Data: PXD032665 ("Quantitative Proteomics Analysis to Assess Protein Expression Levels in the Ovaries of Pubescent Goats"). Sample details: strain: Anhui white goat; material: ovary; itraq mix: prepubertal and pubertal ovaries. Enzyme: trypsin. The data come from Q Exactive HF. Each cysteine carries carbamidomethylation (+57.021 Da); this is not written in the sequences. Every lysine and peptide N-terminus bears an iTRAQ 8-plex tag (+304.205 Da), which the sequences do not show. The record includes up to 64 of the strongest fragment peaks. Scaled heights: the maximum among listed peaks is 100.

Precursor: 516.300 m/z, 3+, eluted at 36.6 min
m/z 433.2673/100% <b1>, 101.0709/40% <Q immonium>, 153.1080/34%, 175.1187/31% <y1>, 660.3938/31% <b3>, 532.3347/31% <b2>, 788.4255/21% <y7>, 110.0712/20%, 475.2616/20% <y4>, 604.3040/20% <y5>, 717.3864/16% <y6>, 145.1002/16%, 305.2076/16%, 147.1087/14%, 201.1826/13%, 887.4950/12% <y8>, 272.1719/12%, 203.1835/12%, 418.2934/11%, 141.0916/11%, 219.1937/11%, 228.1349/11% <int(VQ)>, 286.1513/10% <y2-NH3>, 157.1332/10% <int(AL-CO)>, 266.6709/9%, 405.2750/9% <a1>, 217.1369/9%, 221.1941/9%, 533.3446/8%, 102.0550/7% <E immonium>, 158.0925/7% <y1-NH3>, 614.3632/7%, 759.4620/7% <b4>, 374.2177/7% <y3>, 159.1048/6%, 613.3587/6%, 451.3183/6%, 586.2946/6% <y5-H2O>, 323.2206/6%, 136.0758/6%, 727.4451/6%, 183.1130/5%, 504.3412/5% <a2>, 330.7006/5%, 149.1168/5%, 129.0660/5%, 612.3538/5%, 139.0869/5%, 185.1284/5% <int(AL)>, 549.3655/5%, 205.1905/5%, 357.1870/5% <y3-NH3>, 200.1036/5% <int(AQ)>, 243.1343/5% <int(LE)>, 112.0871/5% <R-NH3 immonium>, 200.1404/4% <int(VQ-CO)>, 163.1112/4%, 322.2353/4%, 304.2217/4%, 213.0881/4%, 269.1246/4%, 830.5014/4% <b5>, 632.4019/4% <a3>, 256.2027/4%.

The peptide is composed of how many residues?
The peptide is 11 residues long.

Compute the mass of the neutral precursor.
By the relation M = (m/z − 1.00728) × 3, M is 1545.878 Da.

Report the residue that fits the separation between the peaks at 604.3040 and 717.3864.
The gap equals 113.0824 and corresponds to leucine or isoleucine (L/I), which has a residue mass of 113.0841.

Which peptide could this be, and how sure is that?
QVQVALETAQR (very high)

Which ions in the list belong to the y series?
y1, y3, y4, y5, y6, y7 and y8.

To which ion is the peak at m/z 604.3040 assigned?
m/z 604.3040, ion y5, the last 5 residues (ETAQR), charge 1+.

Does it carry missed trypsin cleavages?
None.

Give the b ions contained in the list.
b1, b2, b3, b4 and b5.